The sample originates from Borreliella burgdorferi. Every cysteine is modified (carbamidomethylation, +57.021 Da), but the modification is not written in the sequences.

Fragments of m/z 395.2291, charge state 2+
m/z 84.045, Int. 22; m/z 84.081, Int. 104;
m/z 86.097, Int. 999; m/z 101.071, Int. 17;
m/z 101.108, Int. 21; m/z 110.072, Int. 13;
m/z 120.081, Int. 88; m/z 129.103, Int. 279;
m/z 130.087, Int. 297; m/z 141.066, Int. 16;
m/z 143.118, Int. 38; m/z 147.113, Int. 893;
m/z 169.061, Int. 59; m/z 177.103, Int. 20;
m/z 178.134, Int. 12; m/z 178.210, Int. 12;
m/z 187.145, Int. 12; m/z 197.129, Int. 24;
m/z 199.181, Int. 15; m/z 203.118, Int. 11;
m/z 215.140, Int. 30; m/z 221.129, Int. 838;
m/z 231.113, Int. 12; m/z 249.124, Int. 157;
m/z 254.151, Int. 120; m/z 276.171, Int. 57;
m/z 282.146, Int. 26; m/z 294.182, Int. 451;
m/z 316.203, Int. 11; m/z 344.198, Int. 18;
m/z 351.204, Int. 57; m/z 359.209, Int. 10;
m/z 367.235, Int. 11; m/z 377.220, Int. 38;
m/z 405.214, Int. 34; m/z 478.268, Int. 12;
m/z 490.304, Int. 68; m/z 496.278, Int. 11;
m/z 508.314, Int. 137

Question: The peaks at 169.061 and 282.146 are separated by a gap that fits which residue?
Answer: Between the peaks lies a gap of 113.085, matching leucine or isoleucine (L/I), for which the residue mass is 113.084.

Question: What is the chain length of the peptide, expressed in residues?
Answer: Residues: 7.

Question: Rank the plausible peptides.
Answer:
1. (pyro)-EGILTFK (confidence 0.99)

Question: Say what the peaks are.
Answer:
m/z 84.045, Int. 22 a1; m/z 84.081, Int. 104 K-NH3 immonium;
m/z 86.097, Int. 999 L/I immonium; m/z 101.071, Int. 17 ?;
m/z 101.108, Int. 21 K immonium; m/z 110.072, Int. 13 ?;
m/z 120.081, Int. 88 F immonium; m/z 129.103, Int. 279 y1-H2O;
m/z 130.087, Int. 297 y1-NH3; m/z 141.066, Int. 16 a2;
m/z 143.118, Int. 38 ?; m/z 147.113, Int. 893 y1;
m/z 169.061, Int. 59 b2; m/z 177.103, Int. 20 ?;
m/z 178.134, Int. 12 ?; m/z 178.210, Int. 12 ?;
m/z 187.145, Int. 12 int(LT-CO); m/z 197.129, Int. 24 int(LT-H2O);
m/z 199.181, Int. 15 ?; m/z 203.118, Int. 11 ?;
m/z 215.140, Int. 30 int(LT); m/z 221.129, Int. 838 int(TF-CO);
m/z 231.113, Int. 12 int(TF-H2O); m/z 249.124, Int. 157 int(TF);
m/z 254.151, Int. 120 a3; m/z 276.171, Int. 57 y2-H2O;
m/z 282.146, Int. 26 b3; m/z 294.182, Int. 451 y2;
m/z 316.203, Int. 11 ?; m/z 344.198, Int. 18 ?;
m/z 351.204, Int. 57 ?; m/z 359.209, Int. 10 ?;
m/z 367.235, Int. 11 ?; m/z 377.220, Int. 38 b4-H2O;
m/z 405.214, Int. 34 ?; m/z 478.268, Int. 12 b5-H2O;
m/z 490.304, Int. 68 y4-H2O; m/z 496.278, Int. 11 b5;
m/z 508.314, Int. 137 y4

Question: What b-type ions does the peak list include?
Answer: b2, b3 and b5.

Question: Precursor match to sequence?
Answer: The mass error is +0.5 ppm, as the calculated m/z is 395.2289.

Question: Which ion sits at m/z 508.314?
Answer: What appears at m/z 508.314 is y4, namely the last 4 residues (LTFK), charge 1+.